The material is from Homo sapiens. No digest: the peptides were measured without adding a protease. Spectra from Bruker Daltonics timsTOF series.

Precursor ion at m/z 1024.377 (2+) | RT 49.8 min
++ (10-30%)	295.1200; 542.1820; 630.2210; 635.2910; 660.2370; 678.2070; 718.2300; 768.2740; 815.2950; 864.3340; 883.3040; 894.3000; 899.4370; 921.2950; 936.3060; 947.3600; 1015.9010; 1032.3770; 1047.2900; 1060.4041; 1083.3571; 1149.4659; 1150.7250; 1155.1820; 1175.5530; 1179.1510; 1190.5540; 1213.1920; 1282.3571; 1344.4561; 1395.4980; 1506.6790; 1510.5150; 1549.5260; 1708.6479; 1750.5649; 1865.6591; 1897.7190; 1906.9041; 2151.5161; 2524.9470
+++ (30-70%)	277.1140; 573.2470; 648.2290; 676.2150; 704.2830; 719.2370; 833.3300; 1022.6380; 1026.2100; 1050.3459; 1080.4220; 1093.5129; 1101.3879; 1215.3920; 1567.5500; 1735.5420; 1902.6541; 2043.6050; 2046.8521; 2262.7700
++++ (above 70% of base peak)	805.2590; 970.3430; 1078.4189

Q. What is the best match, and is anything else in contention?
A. LDTQDMENMSDDDGWEF
Confidence: 99%
Close rivals: none in contention

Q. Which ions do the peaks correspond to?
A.
- y2-H2O, 277.1140
- y2, 295.1200
- b5, 573.2470
- b6, 704.2830
- y6, 768.2740
- b7-H2O, 815.2950
- b7, 833.3300
- y7, 883.3040
- b8, 947.3600
- y8, 970.3430
- b9-H2O, 1060.4041
- b9, 1078.4189
- y9-H2O, 1083.3571
- y9, 1101.3879
- y10, 1215.3920
- y11, 1344.4561
- b12, 1395.4980
- b13, 1510.5150
- b14-H2O, 1549.5260
- b14, 1567.5500
- b16-NH3, 1865.6591

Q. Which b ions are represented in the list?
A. b5, b6, b7, b8, b9, b12, b13 and b14.

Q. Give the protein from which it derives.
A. Importin-5 (IPO5, O00410), residues 643 to 659.

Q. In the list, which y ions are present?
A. y2, y6, y7, y8, y9, y10 and y11.

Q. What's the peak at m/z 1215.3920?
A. The identity of the m/z 1215.3920 peak is y10: the last 10 residues (NMSDDDGWEF), charge 1+.